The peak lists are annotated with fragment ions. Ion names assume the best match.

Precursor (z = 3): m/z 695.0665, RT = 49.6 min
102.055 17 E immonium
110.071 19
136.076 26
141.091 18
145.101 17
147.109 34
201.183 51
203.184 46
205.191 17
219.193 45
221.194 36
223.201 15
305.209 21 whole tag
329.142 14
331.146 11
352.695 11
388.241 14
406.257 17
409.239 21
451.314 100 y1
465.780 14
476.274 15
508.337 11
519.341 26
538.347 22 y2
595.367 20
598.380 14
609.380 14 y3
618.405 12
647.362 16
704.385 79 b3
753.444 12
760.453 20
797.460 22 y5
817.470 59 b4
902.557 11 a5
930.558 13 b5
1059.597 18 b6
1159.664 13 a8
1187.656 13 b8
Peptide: [+304.2054]-NLD[+57.0215]LLEGAVTSASK[+304.2054] (45%)
Neutral mass: 2082.178 Da

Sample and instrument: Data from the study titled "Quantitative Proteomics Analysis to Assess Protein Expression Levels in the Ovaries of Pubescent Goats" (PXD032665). Sample source (organism): Capra hircus. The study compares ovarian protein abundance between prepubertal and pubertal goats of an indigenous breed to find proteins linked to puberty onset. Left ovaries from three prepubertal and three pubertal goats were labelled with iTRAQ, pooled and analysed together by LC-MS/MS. Conditions of this sample: strain: Anhui white goat; material: ovary; itraq mix: prepubertal and pubertal ovaries. Digest: trypsin. The mass spectrometer was Q Exactive HF.